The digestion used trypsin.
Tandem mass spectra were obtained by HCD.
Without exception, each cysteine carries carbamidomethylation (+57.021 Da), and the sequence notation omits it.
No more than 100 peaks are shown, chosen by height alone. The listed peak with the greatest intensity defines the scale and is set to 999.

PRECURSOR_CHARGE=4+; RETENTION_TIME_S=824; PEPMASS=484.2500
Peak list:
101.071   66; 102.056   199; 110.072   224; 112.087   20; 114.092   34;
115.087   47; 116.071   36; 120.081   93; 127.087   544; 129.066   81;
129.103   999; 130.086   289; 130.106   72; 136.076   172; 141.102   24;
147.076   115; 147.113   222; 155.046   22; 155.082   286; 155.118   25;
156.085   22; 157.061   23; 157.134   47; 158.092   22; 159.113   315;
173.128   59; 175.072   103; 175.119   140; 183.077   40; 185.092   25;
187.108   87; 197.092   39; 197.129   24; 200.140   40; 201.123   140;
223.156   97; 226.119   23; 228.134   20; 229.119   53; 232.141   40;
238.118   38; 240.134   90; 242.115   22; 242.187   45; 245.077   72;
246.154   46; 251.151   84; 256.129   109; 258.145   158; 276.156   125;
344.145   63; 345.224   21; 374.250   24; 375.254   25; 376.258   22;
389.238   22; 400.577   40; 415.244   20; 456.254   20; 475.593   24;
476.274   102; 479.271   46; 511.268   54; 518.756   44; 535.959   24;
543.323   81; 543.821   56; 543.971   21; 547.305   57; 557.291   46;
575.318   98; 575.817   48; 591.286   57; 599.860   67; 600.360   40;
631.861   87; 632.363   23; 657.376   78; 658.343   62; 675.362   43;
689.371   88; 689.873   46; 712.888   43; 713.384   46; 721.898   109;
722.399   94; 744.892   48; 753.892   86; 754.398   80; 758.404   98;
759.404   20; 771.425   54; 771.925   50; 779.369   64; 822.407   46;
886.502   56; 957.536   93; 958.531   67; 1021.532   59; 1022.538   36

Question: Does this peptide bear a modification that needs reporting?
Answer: Yes, it bears oxidation on M12.

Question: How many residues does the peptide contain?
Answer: The peptide is 18 residues long.

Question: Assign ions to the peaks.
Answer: 147.113 y1; 276.156 y2; 389.238 y3; 476.274 y4; 547.305 y5; 675.362 y6; 822.407 y7; 1021.532 y9; 511.268 y9++; 575.318 y10++; 631.861 y11++; 689.371 y12++; 753.892 y13++; 535.959 y14+++; 155.082 b2; 242.115 b3; 129.103 y1-H2O; 130.086 y1-NH3; 258.145 y2-H2O; 658.343 y6-NH3; 758.404 y7-CH4SO; 886.502 y8-CH4SO; 957.536 y9-CH4SO; 479.271 y9-CH4SO++; 543.323 y10-CH4SO++; 599.860 y11-CH4SO++; 657.376 y12-CH4SO++; 721.898 y13-CH4SO++; 744.892 y13-H2O++; 127.087 a2; 344.145 int. VED; 101.071 immonium Q; 102.056 immonium E; 130.106 y1-H2O iso1; 156.085 b2 iso1; 543.821 y10-CH4SO++ iso1; 575.817 y10++ iso1; 600.360 y11-CH4SO++ iso1; 632.363 y11++ iso1; 689.873 y12++ iso1; 722.399 y13-CH4SO++ iso1; 754.398 y13++ iso1; 759.404 y7-CH4SO iso1; 958.531 y9-CH4SO iso1; 1022.538 y9 iso1

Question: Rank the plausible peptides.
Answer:
- GPSSVEDIKAKM[+15.9949]QASIEK: 90%

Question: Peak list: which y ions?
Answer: y1, y2, y3, y4, y5, y6, y7, y9, y10, y11, y12, y13 and y14.

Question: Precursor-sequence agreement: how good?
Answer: The deviation from the calculated m/z of 484.2529 is -6.1 ppm.

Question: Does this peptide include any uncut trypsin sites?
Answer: Total missed: 2 (after K9 and K11).

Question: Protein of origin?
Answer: Nucleophosmin (NPM1, P06748), residues 240 to 257.